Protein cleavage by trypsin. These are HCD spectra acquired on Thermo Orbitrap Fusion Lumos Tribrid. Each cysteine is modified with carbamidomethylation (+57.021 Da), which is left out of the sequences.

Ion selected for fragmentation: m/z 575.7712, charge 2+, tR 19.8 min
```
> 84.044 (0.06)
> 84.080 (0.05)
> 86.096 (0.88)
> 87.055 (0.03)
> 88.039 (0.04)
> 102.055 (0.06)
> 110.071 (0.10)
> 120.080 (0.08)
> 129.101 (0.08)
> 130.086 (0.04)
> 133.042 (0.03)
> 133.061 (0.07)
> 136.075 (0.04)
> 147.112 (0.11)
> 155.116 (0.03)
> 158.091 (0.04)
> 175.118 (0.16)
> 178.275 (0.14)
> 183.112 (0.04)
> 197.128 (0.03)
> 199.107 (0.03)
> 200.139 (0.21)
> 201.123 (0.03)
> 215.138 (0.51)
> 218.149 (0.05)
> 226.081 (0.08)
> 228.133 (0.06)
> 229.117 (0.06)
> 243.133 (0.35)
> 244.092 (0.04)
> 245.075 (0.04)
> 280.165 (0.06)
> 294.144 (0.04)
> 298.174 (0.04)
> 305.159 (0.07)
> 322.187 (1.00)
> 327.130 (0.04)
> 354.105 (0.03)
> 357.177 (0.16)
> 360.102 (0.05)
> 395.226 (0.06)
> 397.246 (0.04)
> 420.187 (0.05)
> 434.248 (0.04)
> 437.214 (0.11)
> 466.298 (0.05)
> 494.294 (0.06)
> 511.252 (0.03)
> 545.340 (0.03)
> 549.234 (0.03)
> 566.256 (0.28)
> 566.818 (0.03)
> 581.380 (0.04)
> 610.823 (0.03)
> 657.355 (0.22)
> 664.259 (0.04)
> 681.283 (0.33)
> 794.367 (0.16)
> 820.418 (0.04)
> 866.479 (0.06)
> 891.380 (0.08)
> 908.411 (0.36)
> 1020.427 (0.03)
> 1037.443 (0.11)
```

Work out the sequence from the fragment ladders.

From precursor m/z 575.7712 and charge 2+, the neutral mass comes to 1149.528 Da.

Beginning at water plus a proton (19.018), read the y ions from the C-terminus:
y1 175.118: +156.100 = R
y2 322.187: +147.069 = F
y3 437.214: +115.027 = D
y4 566.256: +129.042 = E
y5 681.283: +115.027 = D
y6 794.367: +113.084 = L/I
y7 908.411: +114.044 = N
y8 1037.443: +129.032 = E
Subtract the last y ion from the whole peptide (MH+): 113.09 = L/I

Series: b; read from: N-terminus; start: a proton (1.007):
b2 243.133: +242.126 = a gap (could be E + L/I, or K + N, in either order)
b3 357.177: +114.044 = N

With a calculated mass of 1149.530 Da, IENIDEDFR is the matched peptide. The ladders do not distinguish L from I.

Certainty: near certain, 99%
Annotation: immonium E-18 (84.044) | immonium L/I (86.096) | immonium N (87.055) | immonium D (88.039) | immonium E (102.055) | immonium F (120.080) | y1-17 (158.091) | y1 (175.118) | internal NI-28 (200.139) | internal ID-28 (201.123) | a2 (215.138) | internal EN-18 (226.081) | internal NI (228.133) | internal ID (229.117) | b2 (243.133) | internal EN (244.092) | internal DE (245.075) | y2-17 (305.159) | y2 (322.187) | b3 (357.177) | internal DED (360.102) | y3-17 (420.187) | y3 (437.214) | y4-17 (549.234) | y4 (566.256) | y5-17 (664.259) | y5 (681.283) | y6 (794.367) | y7-17 (891.380) | y7 (908.411) | y8-17 (1020.427) | y8 (1037.443)